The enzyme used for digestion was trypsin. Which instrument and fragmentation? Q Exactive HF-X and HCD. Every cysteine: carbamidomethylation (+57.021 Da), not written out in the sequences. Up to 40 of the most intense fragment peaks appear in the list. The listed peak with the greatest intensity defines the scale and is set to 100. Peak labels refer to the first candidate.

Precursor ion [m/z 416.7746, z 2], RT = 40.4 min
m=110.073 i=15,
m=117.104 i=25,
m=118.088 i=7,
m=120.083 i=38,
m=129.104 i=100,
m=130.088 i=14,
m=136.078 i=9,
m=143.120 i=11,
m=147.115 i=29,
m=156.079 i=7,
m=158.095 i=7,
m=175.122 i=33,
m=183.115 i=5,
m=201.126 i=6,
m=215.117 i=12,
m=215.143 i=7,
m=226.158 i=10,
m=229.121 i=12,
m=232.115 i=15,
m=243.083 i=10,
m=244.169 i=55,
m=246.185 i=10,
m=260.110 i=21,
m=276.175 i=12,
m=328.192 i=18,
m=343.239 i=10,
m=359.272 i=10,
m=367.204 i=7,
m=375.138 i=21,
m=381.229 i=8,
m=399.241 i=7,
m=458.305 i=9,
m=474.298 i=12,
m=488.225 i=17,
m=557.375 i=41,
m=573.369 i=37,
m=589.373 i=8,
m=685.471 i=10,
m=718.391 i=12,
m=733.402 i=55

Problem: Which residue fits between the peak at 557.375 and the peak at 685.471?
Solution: Gap: 128.096 | Match: lysine (K) | Residue mass: 128.095

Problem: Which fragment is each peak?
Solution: y1 at 147.115; y2 at 244.169; y4 at 458.305; y5 at 557.375; y6 at 685.471; y6++ at 343.239; b2 at 276.175; y1-H2O at 129.104; y1-NH3 at 130.088; y2-H2O at 226.158; immonium F at 120.083

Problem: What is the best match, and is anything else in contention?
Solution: FKVTLPK - 99%
Apparently also in the isolation window: VCVDLVK (2+, m/z 416.74): y2 at 246.185; b2 at 260.110; y3 at 359.272; y4 at 474.298; y5 at 573.369; y6 at 733.402